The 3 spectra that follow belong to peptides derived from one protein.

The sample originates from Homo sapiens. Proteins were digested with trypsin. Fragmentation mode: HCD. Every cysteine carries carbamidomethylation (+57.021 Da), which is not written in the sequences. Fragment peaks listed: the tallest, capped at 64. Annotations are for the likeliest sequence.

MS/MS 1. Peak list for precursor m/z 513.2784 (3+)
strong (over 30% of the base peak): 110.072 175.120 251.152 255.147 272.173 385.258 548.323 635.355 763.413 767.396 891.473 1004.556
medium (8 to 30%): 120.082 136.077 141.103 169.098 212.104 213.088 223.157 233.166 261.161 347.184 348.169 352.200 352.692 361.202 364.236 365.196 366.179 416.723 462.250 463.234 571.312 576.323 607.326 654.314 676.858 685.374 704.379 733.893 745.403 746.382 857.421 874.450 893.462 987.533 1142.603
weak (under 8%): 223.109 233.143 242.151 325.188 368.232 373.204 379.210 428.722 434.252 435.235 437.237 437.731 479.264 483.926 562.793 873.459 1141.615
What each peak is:
y1 175.120
y2 272.173
y3 385.258
y4 548.323
y5 635.355
y6 763.413
y7 891.473
y8 1004.556
y9 1141.615
y9++ 571.312
y11++ 685.374
y12++ 733.893
b2 169.098
y2-NH3 255.147
y3-NH3 368.232
y6-H2O 745.403
y6-NH3 746.382
y6-H2O++ 373.204
y7-H2O 873.459
y7-NH3 874.450
y7-H2O++ 437.237
y7-NH3++ 437.731
y8-NH3 987.533
y9-NH3++ 562.793
y11-NH3++ 676.858
a2 141.103
internal PN[+0.9840] 213.088
internal LH-CO 223.157
internal LQ 242.151
internal LH 251.152
internal LHL 364.236
internal N[+0.9840]LH 366.179
internal HLQ 379.210
internal PN[+0.9840]LH 463.234
internal N[+0.9840]LHL 479.264
internal PN[+0.9840]LHLQ 704.379
Imm-H 110.072
Imm-Y 136.077
Match: APN[+0.9840]LHLQQSYLPR
Estimated probability: 0.99

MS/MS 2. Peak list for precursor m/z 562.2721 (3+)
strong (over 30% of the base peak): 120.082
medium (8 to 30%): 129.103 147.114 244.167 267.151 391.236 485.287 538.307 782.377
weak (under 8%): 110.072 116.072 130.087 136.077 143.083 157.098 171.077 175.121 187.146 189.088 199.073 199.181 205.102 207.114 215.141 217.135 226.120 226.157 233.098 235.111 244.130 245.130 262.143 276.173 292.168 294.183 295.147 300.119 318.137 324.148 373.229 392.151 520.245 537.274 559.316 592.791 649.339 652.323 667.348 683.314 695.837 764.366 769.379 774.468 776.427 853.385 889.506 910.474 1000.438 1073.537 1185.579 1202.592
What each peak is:
y1 147.114
y2 294.183
y3 391.236
y4 538.307
y5 667.348
y6 782.377
y7 910.474
y8 1073.537
y8++ 537.274
y9 1202.592
y10++ 652.323
y11++ 695.837
y12++ 769.379
b2 295.147
y1-H2O 129.103
y1-NH3 130.087
y2-H2O 276.173
y3-H2O 373.229
y5-H2O 649.339
y6-H2O 764.366
y9-H2O++ 592.791
b8-H2O 1000.438
a2 267.151
internal ST-H2O 171.077
internal ST 189.088
internal FS-CO 207.114
internal FP-CO 217.135
internal FS 235.111
internal KD 244.130
internal FP 245.130
internal YK 292.168
internal DEF 392.151
internal KDEF 520.245
Imm-F 120.082
Imm-Y 136.077
Match: FFSTQ[+0.9840]YKDEFPFK
Estimated probability: 0.99

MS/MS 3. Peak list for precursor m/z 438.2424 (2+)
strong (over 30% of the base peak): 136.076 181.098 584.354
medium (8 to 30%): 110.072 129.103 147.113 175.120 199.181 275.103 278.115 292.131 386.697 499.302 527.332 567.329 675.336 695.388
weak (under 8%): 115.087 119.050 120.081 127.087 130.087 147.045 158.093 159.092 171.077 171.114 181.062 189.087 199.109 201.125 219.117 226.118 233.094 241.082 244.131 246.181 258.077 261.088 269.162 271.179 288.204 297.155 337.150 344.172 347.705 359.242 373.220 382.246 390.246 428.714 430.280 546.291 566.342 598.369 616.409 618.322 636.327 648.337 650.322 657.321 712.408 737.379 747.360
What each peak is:
y1 175.120
y2 288.204
y3 359.242
y4 430.280
y5 527.332
y6 584.354
y7 712.408
b2 292.131
y1-NH3 158.093
y2-NH3 271.179
y6-NH3 567.329
y7-NH3 695.388
b2-NH3 275.103
internal GPA 226.118
internal GPAA 297.155
Imm-Y 136.076
Match: YQGPAALR
Estimated probability: 0.99

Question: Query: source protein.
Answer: Stabilizer of axonemal microtubules 5 (SAXO5, Q8NA69).

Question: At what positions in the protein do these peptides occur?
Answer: APNLHLQQSYLPR (387-399), FFSTQYKDEFPFK (446-458), YQGPAALR (459-466).

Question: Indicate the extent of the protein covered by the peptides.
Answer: Coverage: 34 of 505 residues, 7%.